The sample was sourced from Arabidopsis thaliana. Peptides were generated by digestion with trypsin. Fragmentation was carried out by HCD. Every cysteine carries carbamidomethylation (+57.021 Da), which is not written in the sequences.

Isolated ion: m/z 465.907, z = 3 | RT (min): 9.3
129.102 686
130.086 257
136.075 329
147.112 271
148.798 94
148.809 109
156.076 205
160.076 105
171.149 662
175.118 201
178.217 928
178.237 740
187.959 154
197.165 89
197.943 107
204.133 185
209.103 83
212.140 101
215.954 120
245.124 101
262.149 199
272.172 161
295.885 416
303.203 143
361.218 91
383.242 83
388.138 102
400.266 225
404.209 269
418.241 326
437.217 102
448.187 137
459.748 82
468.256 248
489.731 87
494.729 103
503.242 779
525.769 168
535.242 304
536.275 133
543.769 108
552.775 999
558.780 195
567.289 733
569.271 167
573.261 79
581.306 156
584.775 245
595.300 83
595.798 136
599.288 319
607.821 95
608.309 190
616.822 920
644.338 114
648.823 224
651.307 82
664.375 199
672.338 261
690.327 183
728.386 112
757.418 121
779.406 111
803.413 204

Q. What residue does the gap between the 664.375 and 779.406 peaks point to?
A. Delta = 115.031; match: aspartate (D) (residue mass 115.027).

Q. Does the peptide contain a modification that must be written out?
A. Yes, the peptide bears oxidation on M3.

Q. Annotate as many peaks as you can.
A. y1 at 147.112; y3 at 400.266; y5 at 664.375; y6 at 779.406; y7²⁺ at 468.256; y8²⁺ at 525.769; y9²⁺ at 599.288; y10²⁺ at 648.823; y1-H2O at 129.102; y1-NH3 at 130.086; y3-NH3 at 383.242; y7-NH3²⁺ at 459.748; y9-CH4SO²⁺ at 567.289; y10-CH4SO²⁺ at 616.822; a2 at 171.149; imm(Y) at 136.075

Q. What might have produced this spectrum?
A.
1. VVM(ox)DRDTYPRK (prob. 99%)

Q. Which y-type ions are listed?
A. y1, y3, y5, y6, y7, y8, y9 and y10.